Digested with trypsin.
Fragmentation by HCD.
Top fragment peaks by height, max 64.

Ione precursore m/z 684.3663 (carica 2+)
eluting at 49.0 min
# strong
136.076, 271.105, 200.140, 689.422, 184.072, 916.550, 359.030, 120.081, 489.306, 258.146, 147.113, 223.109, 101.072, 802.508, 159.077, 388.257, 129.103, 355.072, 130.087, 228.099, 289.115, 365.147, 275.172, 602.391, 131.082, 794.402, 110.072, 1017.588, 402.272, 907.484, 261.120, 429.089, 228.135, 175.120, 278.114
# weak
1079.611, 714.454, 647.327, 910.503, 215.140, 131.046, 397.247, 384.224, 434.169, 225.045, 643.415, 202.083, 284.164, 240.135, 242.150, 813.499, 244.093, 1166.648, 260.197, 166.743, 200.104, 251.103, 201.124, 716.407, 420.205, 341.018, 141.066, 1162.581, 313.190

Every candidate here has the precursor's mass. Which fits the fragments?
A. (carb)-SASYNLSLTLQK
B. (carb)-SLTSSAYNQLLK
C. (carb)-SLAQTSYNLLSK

It is A, (carb)-SASYNLSLTLQK. Matched b and y ion counts: 13 for A, 3 for B and 2 for C.

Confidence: 99%
Fragment matches: 136.076: imm. Y, 271.105: b3-18, 200.140: int NL-28, 689.422: y6, 184.072: b2-18, 916.550: y8, 489.306: y4, 258.146: y2-17, 147.113: y1, 223.109: int SY-28, 101.072: imm. Q, 802.508: y7, 159.077: int AS, 388.257: y3, 129.103: y1-18, 130.087: y1-17, 289.115: b3, 365.147: int SYN, 275.172: y2, 602.391: y5, 131.082: int AS-28, 261.120: a3, 228.135: int NL, 278.114: int YN, 1079.611: y9, 215.140: int LT, 131.046: b1, 434.169: b4-18, 202.083: b2, 242.150: int LQ, 1166.648: y10, 251.103: int SY, 201.124: int LS, 141.066: int AS-18